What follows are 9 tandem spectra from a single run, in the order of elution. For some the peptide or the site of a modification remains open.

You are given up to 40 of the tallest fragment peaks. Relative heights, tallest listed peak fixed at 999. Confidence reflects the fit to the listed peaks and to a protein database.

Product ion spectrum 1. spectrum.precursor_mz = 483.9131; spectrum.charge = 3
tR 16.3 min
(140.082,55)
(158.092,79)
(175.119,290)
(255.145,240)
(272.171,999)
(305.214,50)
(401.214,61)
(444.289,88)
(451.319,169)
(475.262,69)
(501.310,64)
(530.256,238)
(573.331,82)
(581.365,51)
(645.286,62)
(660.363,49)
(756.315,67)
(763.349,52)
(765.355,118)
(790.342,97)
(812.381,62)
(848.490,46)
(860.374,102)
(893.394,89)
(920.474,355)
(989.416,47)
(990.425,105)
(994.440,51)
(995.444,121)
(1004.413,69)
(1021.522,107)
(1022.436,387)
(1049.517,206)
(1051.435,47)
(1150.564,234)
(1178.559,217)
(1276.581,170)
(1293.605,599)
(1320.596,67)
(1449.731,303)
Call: [TMTpro]-RESQDEEPR, near certain, 99%
Molecular formula: C52[13C]7H97N17[15N]2O23
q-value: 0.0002
Organism: Mus musculus
Observed mass: 1448.717 Da
Ions assigned: y1-NH3 (158.09); y1 (175.12); y2-NH3 (255.15); y2 (272.17); intact tag (305.21); y3 (401.21); y4 (530.26); b2-NH3 (573.33); y5 (645.29); b3-NH3 (660.36); y6-NH3 (756.32); y7 (860.37); b5 (920.47); y8 (989.42); a6 (1021.52); b6 (1049.52); a7 (1150.56); b7 (1178.56); prec (1449.73)

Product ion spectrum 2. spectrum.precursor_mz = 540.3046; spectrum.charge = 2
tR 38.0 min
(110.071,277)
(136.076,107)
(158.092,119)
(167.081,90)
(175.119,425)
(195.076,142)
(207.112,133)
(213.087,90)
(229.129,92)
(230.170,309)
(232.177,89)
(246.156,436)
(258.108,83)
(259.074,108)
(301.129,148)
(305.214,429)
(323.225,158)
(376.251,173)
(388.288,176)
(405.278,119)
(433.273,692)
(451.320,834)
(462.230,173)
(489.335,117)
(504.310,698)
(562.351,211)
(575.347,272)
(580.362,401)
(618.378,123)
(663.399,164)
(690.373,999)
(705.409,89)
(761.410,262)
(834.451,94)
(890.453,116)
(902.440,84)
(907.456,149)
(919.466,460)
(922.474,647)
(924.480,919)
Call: [TMTpro]-ALESEAR, near certain, 99%
Molecular formula: C39[13C]7H79N11[15N]2O16
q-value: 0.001
Observed mass: 1078.595 Da
Ions assigned: y1-NH3 (158.09); y1 (175.12); y2-NH3 (229.13); y2 (246.16); intact tag (305.21); b1 (376.25); y4 (462.23); b2 (489.34); b3 (618.38); b4 (705.41); b5 (834.45)
Probable co-eluting peptide: [TMTpro]-QAADAEM[Oxidation]EK[TMTpro] (3+, m/z 539.62): y1 (451.32); b2 (504.31); b3 (575.35); y2 (580.36); b4 (690.37); b5 (761.41); b6 (890.45)

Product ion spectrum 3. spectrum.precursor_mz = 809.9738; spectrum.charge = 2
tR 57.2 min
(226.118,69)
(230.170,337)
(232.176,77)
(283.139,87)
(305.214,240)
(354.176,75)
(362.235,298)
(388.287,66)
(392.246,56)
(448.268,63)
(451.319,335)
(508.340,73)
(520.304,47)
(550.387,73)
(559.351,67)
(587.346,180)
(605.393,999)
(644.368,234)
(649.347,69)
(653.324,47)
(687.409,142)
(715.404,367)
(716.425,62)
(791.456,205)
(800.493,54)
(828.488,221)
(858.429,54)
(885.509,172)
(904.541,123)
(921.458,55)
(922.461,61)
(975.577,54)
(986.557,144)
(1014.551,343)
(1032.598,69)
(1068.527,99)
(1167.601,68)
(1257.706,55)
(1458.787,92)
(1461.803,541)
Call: [TMTpro]-GPQGALGEPGK[TMTpro], near certain, 99%
Molecular formula: C59[13C]14H121N15[15N]4O21
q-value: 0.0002
Organism: Mus musculus
Observed mass: 1617.933 Da
Ions assigned: internal-PQ (226.12); internal-PQG (283.14); intact tag (305.21); internal-PQGA (354.18); b1 (362.24); y1 (451.32); y2 (508.34); a3 (559.35); b3 (587.35); y3 (605.39); b4 (644.37); a5 (687.41); b5 (715.40); y4-H2O (716.43); y5 (791.46); a6 (800.49); b6 (828.49); b7 (885.51); y6 (904.54); y7 (975.58); a8 (986.56); b8 (1014.55); y8 (1032.60); y10 (1257.71)

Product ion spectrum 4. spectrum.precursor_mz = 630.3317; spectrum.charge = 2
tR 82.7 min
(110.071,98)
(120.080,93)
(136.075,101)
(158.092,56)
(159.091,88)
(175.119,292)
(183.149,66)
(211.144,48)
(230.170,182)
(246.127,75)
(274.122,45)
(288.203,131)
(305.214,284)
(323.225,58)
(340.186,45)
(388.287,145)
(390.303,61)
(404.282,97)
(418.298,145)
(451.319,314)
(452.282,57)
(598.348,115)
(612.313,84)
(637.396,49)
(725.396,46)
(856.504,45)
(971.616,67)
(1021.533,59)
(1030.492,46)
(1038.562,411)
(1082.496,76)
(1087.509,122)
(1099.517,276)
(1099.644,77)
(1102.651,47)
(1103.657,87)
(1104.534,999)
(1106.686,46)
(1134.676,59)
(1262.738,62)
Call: [TMTpro]-FC[Carbamidomethyl]LSC[Carbamidomethyl]IR, very likely, 90%
Molecular formula: C48[13C]7H91N13[15N]2O14S2
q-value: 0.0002
Organism: Mus musculus
Observed mass: 1258.649 Da
Ions assigned: imm. F (120.08); y1-NH3 (158.09); y1 (175.12); y2 (288.20); intact tag (305.21); b1 (452.28); b2 (612.31); b3 (725.40)

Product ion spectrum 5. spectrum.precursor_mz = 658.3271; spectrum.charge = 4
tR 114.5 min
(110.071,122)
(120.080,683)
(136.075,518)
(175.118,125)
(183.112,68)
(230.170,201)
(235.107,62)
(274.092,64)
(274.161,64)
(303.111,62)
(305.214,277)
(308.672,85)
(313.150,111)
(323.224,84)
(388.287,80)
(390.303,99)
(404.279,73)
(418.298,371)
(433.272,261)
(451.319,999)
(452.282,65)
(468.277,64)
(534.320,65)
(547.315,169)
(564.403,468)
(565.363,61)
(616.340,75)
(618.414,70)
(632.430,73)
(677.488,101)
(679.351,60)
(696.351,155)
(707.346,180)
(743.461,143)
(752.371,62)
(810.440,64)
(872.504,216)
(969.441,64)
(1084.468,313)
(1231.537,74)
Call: [TMTpro]-QNC[Carbamidomethyl]FDDFQC[Carbamidomethyl]AAEYLIK[TMTpro], near certain, 99%
Molecular formula: C104[13C]14H178N24[15N]4O35S2
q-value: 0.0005
Organism: Mus musculus
Observed mass: 2629.279 Da
Ions assigned: imm. F (120.08); imm. Y (136.08); internal-C[Carbamidomethyl]AA (303.11); intact tag (305.21); b1 (433.27); y1 (451.32); b2 (547.32); y2 (564.40); y3 (677.49); a3 (679.35); b3 (707.35); b5 (969.44); b6 (1084.47); b7 (1231.54)

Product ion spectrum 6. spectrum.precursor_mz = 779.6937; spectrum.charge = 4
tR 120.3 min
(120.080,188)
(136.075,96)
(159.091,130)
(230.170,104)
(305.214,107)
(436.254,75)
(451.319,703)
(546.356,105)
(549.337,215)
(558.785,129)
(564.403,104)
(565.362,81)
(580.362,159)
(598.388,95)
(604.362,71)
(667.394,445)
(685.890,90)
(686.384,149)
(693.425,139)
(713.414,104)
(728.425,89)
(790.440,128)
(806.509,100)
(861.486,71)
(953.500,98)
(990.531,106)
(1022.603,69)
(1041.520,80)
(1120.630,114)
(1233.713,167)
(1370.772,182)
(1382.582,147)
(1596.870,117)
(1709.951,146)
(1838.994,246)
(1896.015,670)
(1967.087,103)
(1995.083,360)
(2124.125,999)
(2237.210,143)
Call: [TMTpro]-AGLFLEGQIHPELEGVEIVISEK[TMTpro], near certain, 99%
Molecular formula: C130[13C]14H233N29[15N]4O42
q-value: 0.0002
Organism: Mus musculus
Observed mass: 3114.746 Da
Ions assigned: imm. F (120.08); intact tag (305.21); y1 (451.32); b3 (546.36); y2 (580.36); y3 (667.39); b10(2+) (685.89); b4 (693.43); b5 (806.51); b8 (1120.63); b9 (1233.71); b10 (1370.77); b12 (1596.87); b13 (1709.95); b14 (1838.99); b15 (1896.02); a16 (1967.09); b16 (1995.08); b17 (2124.13); b18 (2237.21)

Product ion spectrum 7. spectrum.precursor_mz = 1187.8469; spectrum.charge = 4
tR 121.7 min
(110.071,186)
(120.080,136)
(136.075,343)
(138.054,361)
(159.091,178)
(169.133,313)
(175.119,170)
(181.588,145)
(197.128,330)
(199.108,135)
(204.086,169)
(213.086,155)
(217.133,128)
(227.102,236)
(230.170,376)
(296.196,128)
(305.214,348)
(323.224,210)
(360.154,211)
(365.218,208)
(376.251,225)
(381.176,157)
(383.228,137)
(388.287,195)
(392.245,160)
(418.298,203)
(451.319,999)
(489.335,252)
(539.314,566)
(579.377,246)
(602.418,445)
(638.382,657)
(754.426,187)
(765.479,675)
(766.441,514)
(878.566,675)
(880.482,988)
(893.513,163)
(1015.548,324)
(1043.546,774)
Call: [TMTpro]-ALLYLPIAPEVEDPEENPYGPPPDAVPSSLM[Oxidation]DEGASSEK[TMTpro], toss-up, 60%
Observed mass: 4747.358 Da
Ions assigned: imm. Y (136.08); intact tag (305.21); b1 (376.25); internal-PPDA (381.18); y1 (451.32); b2 (489.34); b3 (602.42); y4 (754.43); b4 (765.48); b5 (878.57)

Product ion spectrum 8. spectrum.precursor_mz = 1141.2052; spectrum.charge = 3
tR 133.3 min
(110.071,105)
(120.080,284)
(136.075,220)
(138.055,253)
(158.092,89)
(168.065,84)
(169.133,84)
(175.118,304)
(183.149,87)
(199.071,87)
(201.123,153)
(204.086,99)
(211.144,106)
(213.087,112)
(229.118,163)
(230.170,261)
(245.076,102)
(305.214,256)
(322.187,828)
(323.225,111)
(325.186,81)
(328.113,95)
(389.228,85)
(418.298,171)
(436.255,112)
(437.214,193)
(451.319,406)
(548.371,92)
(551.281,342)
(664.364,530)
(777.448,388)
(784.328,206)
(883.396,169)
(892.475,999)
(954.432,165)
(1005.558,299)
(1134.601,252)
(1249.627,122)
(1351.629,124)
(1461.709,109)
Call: [TMTpro]-MDLIDLEDETIDAEVM[Oxidation]NSLAVTMDDFR, near certain, 99%
Molecular formula: C138[13C]7H234N32[15N]2O54S3
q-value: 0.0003
Organism: Mus musculus
Observed mass: 3420.594 Da
Ions assigned: imm. F (120.08); y1-NH3 (158.09); y1 (175.12); internal-SL (201.12); internal-DL (229.12); internal-ED (245.08); intact tag (305.21); y2 (322.19); b1 (436.26); y3 (437.21); b2 (551.28); b3 (664.36); b4 (777.45); y6 (784.33); y7 (883.40); b5 (892.48); y8 (954.43); b6 (1005.56); b7 (1134.60); b8 (1249.63); y12-CH4SO (1351.63); b10-H2O (1461.71)

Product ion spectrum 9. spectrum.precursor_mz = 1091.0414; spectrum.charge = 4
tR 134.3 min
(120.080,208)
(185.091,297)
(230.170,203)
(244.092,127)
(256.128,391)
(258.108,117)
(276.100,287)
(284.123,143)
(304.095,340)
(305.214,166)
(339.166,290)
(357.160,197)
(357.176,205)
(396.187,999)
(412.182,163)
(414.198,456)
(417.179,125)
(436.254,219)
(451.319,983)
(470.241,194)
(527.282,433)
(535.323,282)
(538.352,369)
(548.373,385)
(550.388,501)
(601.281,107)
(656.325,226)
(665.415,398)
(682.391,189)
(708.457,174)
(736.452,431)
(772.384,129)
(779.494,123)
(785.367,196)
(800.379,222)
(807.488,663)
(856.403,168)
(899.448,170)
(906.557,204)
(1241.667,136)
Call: [Acetyl]-AAATGLEEAVAPMGALC[Carbamidomethyl]GLVQDFVMGQQEGPADQVAADVK[TMTpro], very likely, 90%
Molecular formula: C181[13C]7H303N47[15N]2O63S3
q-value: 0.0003
Organism: Mus musculus
Observed mass: 4360.136 Da
Ions assigned: imm. F (120.08); b2 (185.09); internal-QD (244.09); b3 (256.13); internal-QE (258.11); internal-EGP (284.12); intact tag (305.21); b4-H2O (339.17); internal-APMG (357.16); b4 (357.18); b5-H2O (396.19); internal-QEGP (412.18); b5 (414.20); y1 (451.32); internal-PMGAL (470.24); b6 (527.28); y2 (550.39); b7 (656.33); y3 (665.42); y4 (736.45); b8 (785.37); y5 (807.49); b9 (856.40); y6 (906.56)

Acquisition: The material is from Mus musculus. The sample: material: chondrocytes; extract: total protein (unenriched); fraction: 03. Protein digestion was performed with trypsin. Spectra were acquired on Orbitrap Fusion Lumos.